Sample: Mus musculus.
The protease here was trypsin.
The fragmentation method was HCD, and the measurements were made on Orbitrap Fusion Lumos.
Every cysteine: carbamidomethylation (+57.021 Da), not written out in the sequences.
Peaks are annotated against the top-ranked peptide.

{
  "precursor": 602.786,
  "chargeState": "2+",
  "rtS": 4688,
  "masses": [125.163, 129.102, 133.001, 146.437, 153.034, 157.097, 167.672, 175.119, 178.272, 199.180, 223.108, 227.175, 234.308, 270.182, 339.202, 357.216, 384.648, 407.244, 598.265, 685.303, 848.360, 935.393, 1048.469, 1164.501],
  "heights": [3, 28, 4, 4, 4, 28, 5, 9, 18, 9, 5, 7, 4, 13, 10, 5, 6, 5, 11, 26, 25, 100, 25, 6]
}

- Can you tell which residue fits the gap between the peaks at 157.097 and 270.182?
  The spacing comes out at 113.085. That corresponds to leucine or isoleucine (L/I), residue mass 113.084.

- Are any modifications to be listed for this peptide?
  Yes, it has carbamylation on the N-terminus.

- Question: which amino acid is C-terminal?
  Arginine, symbol R.

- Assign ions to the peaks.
  175.119: y1, 598.265: y4, 685.303: y5, 848.360: y6, 935.393: y7, 1048.469: y8, 157.097: b1, 270.182: b2, 357.216: b3, 339.202: b3-H2O, 129.102: a1

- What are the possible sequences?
  [+43.0058]-LISYSYMER
Probability correct: 0.85

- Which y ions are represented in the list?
  y1, y4, y5, y6, y7 and y8.

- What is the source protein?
  Epoxide hydrolase 1 (Ephx1, Q9D379), residues 420 to 428.

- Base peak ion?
  m/z 935.393 = y7; the last 7 residues (SYSYMER), charge 1+.

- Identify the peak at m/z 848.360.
  The m/z 848.360 peak is y6, meaning the last 6 residues (YSYMER), charge 1+.